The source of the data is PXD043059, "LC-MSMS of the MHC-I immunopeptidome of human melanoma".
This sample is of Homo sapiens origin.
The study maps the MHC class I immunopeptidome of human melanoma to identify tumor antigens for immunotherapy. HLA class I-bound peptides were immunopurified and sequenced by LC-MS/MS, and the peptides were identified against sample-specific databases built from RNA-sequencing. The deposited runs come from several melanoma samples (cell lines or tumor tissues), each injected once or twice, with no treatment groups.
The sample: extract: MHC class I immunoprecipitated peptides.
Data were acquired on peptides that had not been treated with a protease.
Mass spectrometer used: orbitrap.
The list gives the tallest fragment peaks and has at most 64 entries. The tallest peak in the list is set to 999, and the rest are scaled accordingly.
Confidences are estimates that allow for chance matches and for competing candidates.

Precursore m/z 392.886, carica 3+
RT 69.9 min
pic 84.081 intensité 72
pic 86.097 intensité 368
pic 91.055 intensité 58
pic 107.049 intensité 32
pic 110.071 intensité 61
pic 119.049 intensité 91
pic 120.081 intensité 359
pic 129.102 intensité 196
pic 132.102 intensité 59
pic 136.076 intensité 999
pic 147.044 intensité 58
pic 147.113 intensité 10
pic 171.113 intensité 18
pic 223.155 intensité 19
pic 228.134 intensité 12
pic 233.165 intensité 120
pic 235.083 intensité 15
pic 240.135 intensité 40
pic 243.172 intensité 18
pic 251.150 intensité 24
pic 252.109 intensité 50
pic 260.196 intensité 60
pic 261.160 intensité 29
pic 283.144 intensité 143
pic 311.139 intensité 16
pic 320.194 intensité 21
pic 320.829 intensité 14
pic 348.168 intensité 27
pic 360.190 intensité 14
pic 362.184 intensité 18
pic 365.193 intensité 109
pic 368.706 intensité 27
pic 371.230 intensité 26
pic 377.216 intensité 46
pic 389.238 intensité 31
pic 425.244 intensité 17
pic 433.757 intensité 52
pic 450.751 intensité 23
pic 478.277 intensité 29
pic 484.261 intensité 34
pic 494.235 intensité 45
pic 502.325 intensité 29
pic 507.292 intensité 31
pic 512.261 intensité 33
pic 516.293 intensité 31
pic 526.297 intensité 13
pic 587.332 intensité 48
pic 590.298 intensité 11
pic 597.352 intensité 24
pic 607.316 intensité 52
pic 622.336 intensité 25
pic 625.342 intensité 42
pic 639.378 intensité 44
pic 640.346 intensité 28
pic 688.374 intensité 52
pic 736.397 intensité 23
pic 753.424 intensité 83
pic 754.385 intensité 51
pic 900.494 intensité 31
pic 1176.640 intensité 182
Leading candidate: YFLNHIEKI
Chance of being right: 99%
Modifications: none | Explained intensity: 75% | Bond coverage: 8 of 8 | Organism: Homo sapiens | Residues the ladder does not order: none
Fragment matches:
* 132.10 = y1+
* 260.20 = y2+
* 389.24 = y3+
* 502.33 = y4+
* 639.38 = y5+
* 320.19 = y5++
* 753.42 = y6+
* 377.22 = y6++
* 433.76 = y7++
* 507.29 = y8++
* 311.14 = b2+
* 243.17 = y2-NH3+
* 371.23 = y3-H2O+
* 736.40 = y6-NH3+
* 368.71 = y6-NH3++
* 425.24 = y7-NH3++
* 283.14 = a2+
* 1176.64 = precursor+
* 223.16 = int. HI-CO
* 228.13 = int. LN
* 233.17 = int. FL-CO
* 251.15 = int. HI
* 252.11 = int. NH
* 261.16 = int. FL
* 365.19 = int. LNH
* 478.28 = int. LNHI
* 494.24 = int. NHIE
* 512.26 = int. FLNH
* 84.08 = immonium K-NH3
* 86.10 = immonium L/I
* 110.07 = immonium H
* 120.08 = immonium F
* 136.08 = immonium Y